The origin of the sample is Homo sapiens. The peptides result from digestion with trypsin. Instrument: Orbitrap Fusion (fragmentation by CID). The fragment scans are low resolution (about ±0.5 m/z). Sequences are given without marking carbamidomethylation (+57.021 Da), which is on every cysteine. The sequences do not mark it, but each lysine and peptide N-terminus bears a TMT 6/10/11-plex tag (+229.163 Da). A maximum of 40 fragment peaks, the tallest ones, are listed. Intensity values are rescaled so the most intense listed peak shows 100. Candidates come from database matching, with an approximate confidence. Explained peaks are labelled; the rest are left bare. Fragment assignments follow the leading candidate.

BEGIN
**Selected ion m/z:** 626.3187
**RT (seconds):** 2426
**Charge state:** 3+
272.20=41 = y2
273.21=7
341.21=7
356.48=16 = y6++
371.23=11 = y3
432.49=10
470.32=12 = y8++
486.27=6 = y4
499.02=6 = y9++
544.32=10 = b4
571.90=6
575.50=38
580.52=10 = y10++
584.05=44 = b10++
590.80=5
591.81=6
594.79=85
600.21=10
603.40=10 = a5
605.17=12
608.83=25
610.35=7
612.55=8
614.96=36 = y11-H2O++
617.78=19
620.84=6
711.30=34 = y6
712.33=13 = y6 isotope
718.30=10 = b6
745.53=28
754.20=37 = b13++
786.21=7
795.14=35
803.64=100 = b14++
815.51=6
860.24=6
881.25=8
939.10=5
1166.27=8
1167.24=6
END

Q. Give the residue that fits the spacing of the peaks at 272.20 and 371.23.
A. They sit 99.03 apart, and that matches valine (V) (residue mass 99.07).

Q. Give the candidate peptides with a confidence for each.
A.
* GSGISSYGNNPQDVPR (confidence 0.99)